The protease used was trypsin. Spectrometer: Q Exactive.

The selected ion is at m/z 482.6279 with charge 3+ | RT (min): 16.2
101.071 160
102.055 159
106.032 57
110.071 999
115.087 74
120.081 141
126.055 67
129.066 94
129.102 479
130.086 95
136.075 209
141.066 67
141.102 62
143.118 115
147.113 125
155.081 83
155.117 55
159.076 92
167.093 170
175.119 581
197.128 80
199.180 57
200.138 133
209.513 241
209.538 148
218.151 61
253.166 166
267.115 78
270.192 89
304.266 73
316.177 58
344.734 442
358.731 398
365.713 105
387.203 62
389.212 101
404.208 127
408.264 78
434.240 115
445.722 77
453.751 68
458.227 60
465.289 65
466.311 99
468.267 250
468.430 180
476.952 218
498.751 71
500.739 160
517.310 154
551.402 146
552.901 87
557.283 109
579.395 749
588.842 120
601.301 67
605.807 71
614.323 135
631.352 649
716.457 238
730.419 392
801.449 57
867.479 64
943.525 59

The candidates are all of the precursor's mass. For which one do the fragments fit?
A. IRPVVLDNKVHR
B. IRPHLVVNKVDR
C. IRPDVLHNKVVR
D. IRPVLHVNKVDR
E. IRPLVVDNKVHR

It's D: IRPVLHVNKVDR.

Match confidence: very high
Interpreted peaks: {"Imm-H": 110.071, "b(5)": 579.395, "y(5)": 631.352, "y(1)": 175.119, "b(6)++": 358.731, "y(6)": 730.419, "b(6)": 716.457, "precursor-NH3+++": 476.952, "b(2)-NH3": 253.166, "y(4)": 517.310, "a(5)": 551.402, "y(5)-NH3": 614.323, "y(10)++": 588.842, "y(7)++": 434.240, "y(6)++": 365.713, "y(3)": 389.212, "b(4)": 466.311, "b(2)": 270.192, "int PV": 197.128, "b(7)++": 408.264, "b(8)++": 465.289, "y(7)": 867.479, "y(5)++": 316.177}